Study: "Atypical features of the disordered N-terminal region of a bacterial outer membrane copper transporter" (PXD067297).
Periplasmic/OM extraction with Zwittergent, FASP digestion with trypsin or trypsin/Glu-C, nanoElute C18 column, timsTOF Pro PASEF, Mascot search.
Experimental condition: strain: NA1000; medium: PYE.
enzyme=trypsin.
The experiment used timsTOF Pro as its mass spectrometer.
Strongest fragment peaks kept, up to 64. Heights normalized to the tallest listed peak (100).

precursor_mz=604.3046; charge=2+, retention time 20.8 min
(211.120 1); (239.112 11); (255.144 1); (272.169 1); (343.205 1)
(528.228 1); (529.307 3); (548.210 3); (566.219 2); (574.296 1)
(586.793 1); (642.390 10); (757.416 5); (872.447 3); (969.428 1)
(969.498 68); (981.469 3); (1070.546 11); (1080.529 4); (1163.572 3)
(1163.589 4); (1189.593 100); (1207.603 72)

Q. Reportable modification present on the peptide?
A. No.

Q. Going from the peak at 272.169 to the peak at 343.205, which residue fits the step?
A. The two peaks differ by 71.036; this matches alanine (A), residue mass 71.037.

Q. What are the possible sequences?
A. HTPDDLSVAPR
Estimated confidence: 0.99

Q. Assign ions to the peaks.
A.
y2 272.169
y3 343.205
y5 529.307
y6 642.390
y7 757.416
y8 872.447
y9 969.498
y10 1070.546
b2 239.112
b5 566.219
y2-NH3 255.144
b5-H2O 548.210
a2 211.120
precursor 1207.603
int PDDLS 528.228

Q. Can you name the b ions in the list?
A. b2 and b5.

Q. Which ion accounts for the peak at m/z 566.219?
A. m/z 566.219 is assigned as b5, that is, the first 5 residues (HTPDD), charge 1+.